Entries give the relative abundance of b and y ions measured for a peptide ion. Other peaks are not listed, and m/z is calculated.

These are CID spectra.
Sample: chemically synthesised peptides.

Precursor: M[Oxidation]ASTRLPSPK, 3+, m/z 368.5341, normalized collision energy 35
147.113 2 y1
166.102 1 y3^2+
214.629 8 y4^2+
219.080 16 b2
244.166 4 y2
271.171 2 y5^2+
282.134 3 b5^2+
306.112 6 b3
331.198 8 y3
338.676 13 b6^2+
349.221 6 y6^2+
387.202 2 b7^2+
399.745 21 y7^2+
407.159 1 b4
428.250 32 y4
430.718 5 b8^2+
443.261 100 y8^2+
478.780 47 y9^2+
479.245 31 b9^2+
541.334 2 y5
563.261 1 b5
676.345 1 b6
697.436 1 y6
773.397 1 b7
860.429 1 b8

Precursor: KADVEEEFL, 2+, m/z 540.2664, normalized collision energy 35
200.139 1 b2
279.170 33 y2
315.166 2 b3
336.664 1 b6^2+
401.185 3 b7^2+
408.213 7 y3
414.235 17 b4
474.719 47 b8^2+
543.277 1 b5
666.298 11 y5
672.320 15 b6
765.367 2 y6
801.362 68 b7
880.393 1 y7
948.431 100 b8
951.431 1 y8

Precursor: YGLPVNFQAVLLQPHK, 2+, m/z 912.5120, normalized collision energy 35
284.172 1 y2
334.176 1 b3
381.224 18 y3
431.229 1 b4
453.282 1 y8^2+
509.283 9 y4
517.311 1 y9^2+
530.297 2 b5
622.367 11 y5
644.340 2 b6
647.867 4 y11^2+
697.401 1 y12^2+
735.451 25 y6
745.928 100 y13^2+
791.409 5 b7
802.470 9 y14^2+
830.980 3 y15^2+
834.520 14 y7
839.459 4 b15^2+
905.557 8 y8
919.467 1 b8
990.504 3 b9
1033.615 17 y9
1089.573 8 b10
1180.684 13 y10
1202.657 5 b11
1294.727 15 y11
1315.741 11 b12
1393.795 2 y12
1443.799 15 b13
1490.848 8 y13
1540.852 1 b14
1660.953 1 y15
1677.911 1 b15

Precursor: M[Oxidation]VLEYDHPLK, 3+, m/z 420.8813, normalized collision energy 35
147.113 4 y1
179.128 1 y3^2+
247.111 22 b2
247.658 22 y4^2+
260.197 18 y2
305.171 4 y5^2+
357.250 11 y3
360.195 6 b3
386.703 13 y6^2+
451.224 21 y7^2+
452.697 6 b7^2+
489.238 4 b4
494.309 3 y4
501.223 7 b8^2+
507.766 100 y8^2+
557.301 18 y9^2+
557.766 15 b9^2+
609.336 2 y5
652.301 1 b5
767.328 2 b6
772.399 6 y6
901.441 1 y7
904.387 1 b7
1001.440 1 b8

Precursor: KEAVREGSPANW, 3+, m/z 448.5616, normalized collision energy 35
165.095 1 b3^2+
205.097 11 y1
214.629 1 b4^2+
258.145 1 b2
292.679 1 b5^2+
319.140 4 y2
329.182 1 b3
357.201 1 b6^2+
390.177 1 y3
428.250 1 b4
429.227 3 b8^2+
477.754 1 b9^2+
487.230 1 y4
513.272 24 b10^2+
543.770 1 y10^2+
570.294 100 b11^2+
574.262 1 y5
584.352 1 b5
608.291 1 y11^2+
631.283 1 y6
713.394 1 b6
760.326 1 y7
770.416 1 b7
857.448 1 b8
916.427 1 y8

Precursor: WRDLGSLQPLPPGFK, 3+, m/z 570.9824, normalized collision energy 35
172.097 1 b2^2+
176.105 1 y3^2+
224.631 1 y4^2+
229.611 1 b3^2+
273.158 1 y5^2+
286.153 1 b4^2+
294.181 1 y2
329.700 1 y6^2+
343.188 1 b2
351.203 1 y3
358.180 1 b6^2+
378.226 61 y7^2+
414.722 9 b7^2+
442.255 8 y8^2+
448.255 1 y4
458.215 1 b3
478.751 88 b8^2+
498.797 1 y9^2+
527.277 6 b9^2+
542.313 1 y10^2+
545.308 20 y5
571.299 1 b4
583.819 12 b10^2+
627.366 1 y12^2+
628.320 1 b5
632.346 1 b11^2+
658.392 2 y6
680.872 1 b12^2+
684.880 1 y13^2+
709.383 1 b13^2+
715.352 4 b6
755.445 100 y7
762.930 1 y14^2+
782.917 1 b14^2+
828.436 10 b7
883.504 3 y8
956.495 22 b8
996.588 1 y9
1053.548 1 b9
1083.620 1 y10
1166.632 1 b10